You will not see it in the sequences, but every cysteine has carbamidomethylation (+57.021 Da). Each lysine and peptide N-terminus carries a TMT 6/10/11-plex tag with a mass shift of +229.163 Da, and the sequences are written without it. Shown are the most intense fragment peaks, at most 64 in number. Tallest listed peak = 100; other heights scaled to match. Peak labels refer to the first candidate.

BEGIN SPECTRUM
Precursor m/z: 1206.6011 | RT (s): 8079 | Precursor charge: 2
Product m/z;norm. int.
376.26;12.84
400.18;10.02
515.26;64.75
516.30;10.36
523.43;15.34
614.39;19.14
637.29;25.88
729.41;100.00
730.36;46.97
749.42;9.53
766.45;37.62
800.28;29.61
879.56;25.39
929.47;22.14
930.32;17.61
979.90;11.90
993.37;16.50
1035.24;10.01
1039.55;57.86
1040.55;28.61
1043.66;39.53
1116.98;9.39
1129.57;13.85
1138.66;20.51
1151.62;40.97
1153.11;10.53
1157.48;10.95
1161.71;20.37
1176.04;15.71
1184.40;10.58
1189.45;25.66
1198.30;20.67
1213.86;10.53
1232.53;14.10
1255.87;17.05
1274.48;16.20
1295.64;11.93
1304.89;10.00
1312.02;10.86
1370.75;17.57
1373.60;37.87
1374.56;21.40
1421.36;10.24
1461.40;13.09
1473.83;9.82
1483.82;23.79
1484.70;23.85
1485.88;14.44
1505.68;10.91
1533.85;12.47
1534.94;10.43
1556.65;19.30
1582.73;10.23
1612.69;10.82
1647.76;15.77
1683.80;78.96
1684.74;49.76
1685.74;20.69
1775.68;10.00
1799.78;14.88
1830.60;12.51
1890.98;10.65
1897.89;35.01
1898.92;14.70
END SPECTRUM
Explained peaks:
376.26,y1
400.18,b2
515.26,b3
516.30,b3 isotope
523.43,y2
614.39,b4
637.29,y3
729.41,b5
730.36,b5 isotope
749.42,y4-NH3
766.45,y4
879.56,y5
929.47,b7
1039.55,y6
1040.55,y6 isotope
1043.66,b8
1138.66,y7
1274.48,b10
1373.60,b11
1374.56,b11 isotope
1483.82,y10
1484.70,y10 isotope
1505.68,a12
1612.69,y11
1683.80,y12
1684.74,y12 isotope
1775.68,b14
1897.89,y14
1898.92,y14 isotope
Peptide call: GIDVDAENCAVCIENFK - 99%
Modifications: only the fixed ones
Precursor error: +0.4 ppm
Matched intensity: 62%
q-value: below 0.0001

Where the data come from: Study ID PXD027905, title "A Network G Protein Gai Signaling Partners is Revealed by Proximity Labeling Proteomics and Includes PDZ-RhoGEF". The sample material stems from Homo sapiens. Peptides were generated by digestion with trypsin. MS instrument: Orbitrap Fusion | fragmentation: CID. MS2 resolution: low (0.5 m/z tolerance).